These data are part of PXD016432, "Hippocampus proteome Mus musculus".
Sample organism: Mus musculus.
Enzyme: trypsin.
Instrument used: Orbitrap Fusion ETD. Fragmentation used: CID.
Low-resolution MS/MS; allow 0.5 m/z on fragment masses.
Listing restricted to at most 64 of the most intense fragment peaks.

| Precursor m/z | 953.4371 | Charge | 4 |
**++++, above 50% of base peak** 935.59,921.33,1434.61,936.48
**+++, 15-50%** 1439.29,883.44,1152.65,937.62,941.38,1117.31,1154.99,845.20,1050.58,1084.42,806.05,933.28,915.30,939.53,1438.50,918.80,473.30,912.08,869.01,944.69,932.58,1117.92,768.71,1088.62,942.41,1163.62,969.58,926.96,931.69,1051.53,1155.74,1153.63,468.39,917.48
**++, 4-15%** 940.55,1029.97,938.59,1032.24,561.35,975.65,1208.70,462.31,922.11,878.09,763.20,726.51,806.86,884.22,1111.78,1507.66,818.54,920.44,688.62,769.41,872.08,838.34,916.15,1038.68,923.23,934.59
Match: [Carbamidomethyl]-HGGYQPSDEHKTDLNPDNLQGGDDLDPNYVLSSR [20%]; alternatively H[Carbamidomethyl]GGYQPSDEHKTDLNPDNLQGGDDLDPNYVLSSR [15%]; alternatively HGGYQPSDEH[Carbamidomethyl]KTDLNPDNLQGGDDLDPNYVLSSR [15%]; alternatively HGGYQPSDE[Carbamidomethyl]HKTDLNPDNLQGGDDLDPNYVLSSR [5%]
Localization is not certain.
Neutral mass: 3809.719 Da
Ions assigned, taking the likeliest candidate: y8 at 935.59, b25^3 at 921.33, y8 M+1 at 936.48, b20^2 at 1152.65, b30^3 at 1117.31, b31^3 at 1154.99, b23^3 at 845.20, y9 at 1050.58, b29^3 at 1084.42, b26^2 at 1438.50, b15^2 at 869.01, b19^2 at 1088.62, y10 at 1163.62, y9 M+1 at 1051.53, y8^2 at 468.39, b16^2 or y8-18 at 917.48, b18^2 at 1032.24, y5 at 561.35, y4 at 462.31, y14 at 1507.66, y15^2 at 818.54, y7 at 838.34